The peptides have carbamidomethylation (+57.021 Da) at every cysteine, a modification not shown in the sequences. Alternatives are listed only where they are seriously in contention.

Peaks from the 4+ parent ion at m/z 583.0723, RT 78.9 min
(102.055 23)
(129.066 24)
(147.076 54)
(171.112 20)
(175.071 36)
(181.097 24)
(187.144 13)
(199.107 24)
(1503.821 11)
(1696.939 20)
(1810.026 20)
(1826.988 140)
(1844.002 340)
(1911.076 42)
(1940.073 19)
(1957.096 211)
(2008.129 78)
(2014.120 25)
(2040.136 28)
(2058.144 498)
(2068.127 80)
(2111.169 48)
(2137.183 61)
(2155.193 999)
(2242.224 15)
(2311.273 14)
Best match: SSPTIPSRLYSLLFRRTSTF - 90%
Calculated monoisotopic mass: 2328.2590 Da; Precursor mass error: +0.5 ppm; Backbone bonds with an ion: 6 of 19; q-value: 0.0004; Source protein: Cytochrome b-c1 complex subunit 9 (Uqcr10, Q8R1I1); Residues: 2-21; Species: Mus musculus; Measured neutral mass: 2328.260 Da
Fragment ions:
- y12, 1503.82
- y15, 1844.00
- y16, 1957.10
- y17, 2058.14
- y18, 2155.19
- y19, 2242.22
- b2, 175.07
- y15-NH3, 1826.99
- y16-NH3, 1940.07
- y17-H2O, 2040.14
- y18-H2O, 2137.18
- a2, 147.08
- int(PT-CO), 171.11
- int(PT-H2O), 181.10
- int(PT), 199.11

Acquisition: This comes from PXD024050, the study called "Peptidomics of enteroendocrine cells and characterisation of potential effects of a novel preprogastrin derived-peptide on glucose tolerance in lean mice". Organism of origin: Mus musculus. Note that the peptides were measured with no protease digestion. Spectrometer: Q Exactive.